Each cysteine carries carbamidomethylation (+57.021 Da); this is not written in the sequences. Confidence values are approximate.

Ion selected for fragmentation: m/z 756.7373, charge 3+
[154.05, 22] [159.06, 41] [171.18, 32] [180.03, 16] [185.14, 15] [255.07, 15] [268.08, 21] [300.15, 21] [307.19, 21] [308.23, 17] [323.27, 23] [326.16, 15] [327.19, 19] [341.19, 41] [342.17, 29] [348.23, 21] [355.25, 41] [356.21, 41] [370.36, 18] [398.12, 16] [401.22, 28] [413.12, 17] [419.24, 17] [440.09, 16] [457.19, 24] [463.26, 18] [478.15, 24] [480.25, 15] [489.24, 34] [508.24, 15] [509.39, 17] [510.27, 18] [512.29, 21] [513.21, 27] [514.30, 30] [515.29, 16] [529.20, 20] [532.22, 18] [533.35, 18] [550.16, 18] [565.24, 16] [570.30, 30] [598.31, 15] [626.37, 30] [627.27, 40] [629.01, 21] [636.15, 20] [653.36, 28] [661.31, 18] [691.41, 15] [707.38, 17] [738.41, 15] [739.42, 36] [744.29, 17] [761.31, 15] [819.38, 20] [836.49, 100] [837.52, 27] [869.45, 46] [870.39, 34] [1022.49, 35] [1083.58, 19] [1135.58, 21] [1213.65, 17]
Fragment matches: 489.24: y5; 626.37: y6 +H; 739.42: y7 +I; 370.36: y7(2+); 836.49: y8 +P; 1022.49: y9 +W; 512.29: y9(2+); 1135.58: y10 +L; 761.31: y13(2+) +SWL; 508.24: y13(3+); 401.22: y4-NH3; 159.06: W immonium; 837.52: y8 13C
Proposed sequence: LM[Oxidation]ATWQSWLLWPIHALGTK, probability 0.90
Modifications: oxidation on M2; Molecular formula: C109H162N26O25S; Precursor mass error: -1.1 ppm; Share of listed intensity explained: 27%; Protein's organism: Trichodesmium erythraeum; Neutral mass: 2267.190 Da

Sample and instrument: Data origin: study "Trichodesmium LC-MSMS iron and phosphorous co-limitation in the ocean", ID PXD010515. The sample originates from Trichodesmium erythraeum IMS101. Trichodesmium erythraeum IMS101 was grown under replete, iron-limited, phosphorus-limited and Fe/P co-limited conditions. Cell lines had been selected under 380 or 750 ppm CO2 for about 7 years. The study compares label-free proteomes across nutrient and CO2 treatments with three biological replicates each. The sample: strain: IMS101. Proteins were subjected to digestion with trypsin. These spectra were measured on Orbitrap Fusion. MS2 resolution: low (0.5 m/z tolerance).